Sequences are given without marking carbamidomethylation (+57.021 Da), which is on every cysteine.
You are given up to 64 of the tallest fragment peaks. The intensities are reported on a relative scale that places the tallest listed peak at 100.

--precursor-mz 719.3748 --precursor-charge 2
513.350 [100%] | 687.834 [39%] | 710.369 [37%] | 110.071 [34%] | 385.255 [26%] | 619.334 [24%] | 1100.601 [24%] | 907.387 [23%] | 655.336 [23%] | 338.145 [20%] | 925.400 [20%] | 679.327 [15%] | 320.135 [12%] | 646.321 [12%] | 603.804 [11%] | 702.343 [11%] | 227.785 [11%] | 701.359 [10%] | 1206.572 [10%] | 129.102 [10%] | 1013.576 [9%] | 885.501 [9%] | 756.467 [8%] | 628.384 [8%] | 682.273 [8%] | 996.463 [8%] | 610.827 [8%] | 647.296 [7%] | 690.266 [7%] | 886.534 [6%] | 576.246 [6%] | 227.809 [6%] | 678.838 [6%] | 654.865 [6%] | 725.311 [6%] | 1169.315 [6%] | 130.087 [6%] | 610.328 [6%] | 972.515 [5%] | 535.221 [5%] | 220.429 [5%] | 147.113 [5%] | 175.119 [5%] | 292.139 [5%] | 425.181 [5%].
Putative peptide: EAHSQEKDPLRK
Estimated confidence: firm, 99%
Chemical formula: C60H100N20O21; Error: -1.5 ppm; Bond coverage: 9 of 11; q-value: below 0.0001; Protein match: Protein ITPRID2 (Itprid2, Q922B9); Species: Mus musculus; Measured neutral mass: 1436.735 Da; Residues whose order the peaks leave open: P9-R11
Fragment annotation: 147.11 is y(1); 513.35 is y(4); 628.38 is y(5); 756.47 is y(6); 885.50 is y(7); 1013.58 is y(8); 1100.60 is y(9); 619.33 is y(10)²⁺; 654.87 is y(11)²⁺; 338.15 is b(3); 425.18 is b(4); 682.27 is b(6); 925.40 is b(8); 646.32 is b(11)²⁺; 129.10 is y(1)-H2O; 130.09 is y(1)-NH3; 610.33 is y(10)-H2O²⁺; 610.83 is y(10)-NH3²⁺; 320.14 is b(3)-H2O; 535.22 is b(5)-H2O; 907.39 is b(8)-H2O; 710.37 is parent-H2O²⁺; 110.07 is immonium H

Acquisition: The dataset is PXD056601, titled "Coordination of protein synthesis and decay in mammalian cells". The origin of the sample is Mus musculus. Cleavage enzyme: trypsin. Recorded with HCD fragmentation (instrument: Orbitrap Exploris 480).